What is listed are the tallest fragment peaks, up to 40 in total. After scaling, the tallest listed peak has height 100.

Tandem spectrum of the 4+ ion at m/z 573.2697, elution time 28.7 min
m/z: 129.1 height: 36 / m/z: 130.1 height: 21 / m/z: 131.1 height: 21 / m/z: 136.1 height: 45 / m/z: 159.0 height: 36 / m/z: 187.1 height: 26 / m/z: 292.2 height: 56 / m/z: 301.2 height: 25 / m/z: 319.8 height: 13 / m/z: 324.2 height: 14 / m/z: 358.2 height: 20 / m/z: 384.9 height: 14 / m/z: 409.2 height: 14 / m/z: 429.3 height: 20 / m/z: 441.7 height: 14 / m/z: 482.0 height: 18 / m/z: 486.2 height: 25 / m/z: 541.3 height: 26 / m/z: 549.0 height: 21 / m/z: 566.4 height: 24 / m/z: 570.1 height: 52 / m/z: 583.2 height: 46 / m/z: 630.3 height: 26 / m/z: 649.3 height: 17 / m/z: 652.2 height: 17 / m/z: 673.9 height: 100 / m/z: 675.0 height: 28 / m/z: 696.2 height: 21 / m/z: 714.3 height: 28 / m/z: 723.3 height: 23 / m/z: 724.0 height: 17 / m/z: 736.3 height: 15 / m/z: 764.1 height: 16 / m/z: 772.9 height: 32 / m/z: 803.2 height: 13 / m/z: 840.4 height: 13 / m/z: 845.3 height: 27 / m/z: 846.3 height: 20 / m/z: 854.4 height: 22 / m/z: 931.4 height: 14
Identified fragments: y1-18 at 129.1 | a2 at 131.1 | imm. Y at 136.1 | b5^2+ or y7^2+ at 292.2 | y3 at 301.2 | y4 at 358.2 | y5 at 429.3 | y6 at 486.2 | y12^2+ at 566.4 | y17^3+ or b15^3+ at 570.1 | b5 or y7 at 583.2 | y13^2+ at 630.3 | y19^3+ at 649.3 | y14^2+ at 673.9 | b6-18 or b20^3+ at 696.2 | b6 at 714.3 | y15^2+ at 723.3 | b14^2+ at 772.9 | y9 at 803.2 | b7 at 845.3 | y17^2+ or b15^2+ at 854.4 | b17^2+ at 931.4
Possible identities:
1. SAWHTMMVSQGRDGYPGAGPGK (confidence 99%)
PTMs: none
Formula: C98H148N30O30S2
Precursor error: +3.4 ppm
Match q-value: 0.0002
From protein: Disks large-associated protein 3 (Dlgap3, Q6PFD5)
Location: 328-349
Organism: Mus musculus
Order not shown by the fragments: S1-W3, H4-M6, G11-D13, Y15-P16, P20-K22

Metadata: Source organism: Mus musculus. Recorded for this sample: strain: Swiss; material: brain synaptic membrane fraction; time: postnatal day 15; extract: co-immunoprecipitation, on-bead tryptic digest. Proteolysis: trypsin. Measured on Orbitrap Fusion (HCD). The fragment scans are low resolution (about ±0.5 m/z).